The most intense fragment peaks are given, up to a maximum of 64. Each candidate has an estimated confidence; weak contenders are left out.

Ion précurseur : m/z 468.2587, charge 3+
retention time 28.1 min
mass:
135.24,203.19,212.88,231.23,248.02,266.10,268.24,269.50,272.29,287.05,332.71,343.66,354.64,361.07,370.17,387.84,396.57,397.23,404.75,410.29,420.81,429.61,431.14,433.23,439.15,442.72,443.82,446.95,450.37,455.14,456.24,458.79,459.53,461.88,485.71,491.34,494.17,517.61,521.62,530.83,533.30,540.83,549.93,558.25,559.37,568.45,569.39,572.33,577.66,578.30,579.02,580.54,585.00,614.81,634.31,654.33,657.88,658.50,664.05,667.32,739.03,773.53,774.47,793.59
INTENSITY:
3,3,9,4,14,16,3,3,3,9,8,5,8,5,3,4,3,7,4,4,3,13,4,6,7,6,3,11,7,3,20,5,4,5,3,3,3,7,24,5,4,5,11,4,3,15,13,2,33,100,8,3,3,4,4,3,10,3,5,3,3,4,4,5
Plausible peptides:
1) SC(cam)LLHQFIEKK - 95%
Theoretical neutral mass: 1401.7439 Da
Precursor error: +7.4 ppm
Backbone bonds with an ion: 3 of 10
Residues the ladder does not order: S1-C2, L4-Q6, F7-K11
Explained peaks: 578.30 -> y9++, 521.62 -> y8++, 456.24 -> b4-H2O+ or y7-H2O++, 248.02 -> b2+, 332.71 -> y5++, 361.07 -> b3+

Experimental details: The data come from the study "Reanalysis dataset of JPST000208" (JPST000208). Derived from Homo sapiens. Sample conditions: material: cultured cells; health: colorectal cancer; mixed cell lines: SW480 (non-metastatic) and SW620 (metastatic). The protein sample was treated with trypsin for digestion. Spectrometer: LTQ Orbitrap Velos. Expect fragment mass errors of up to 0.5 m/z.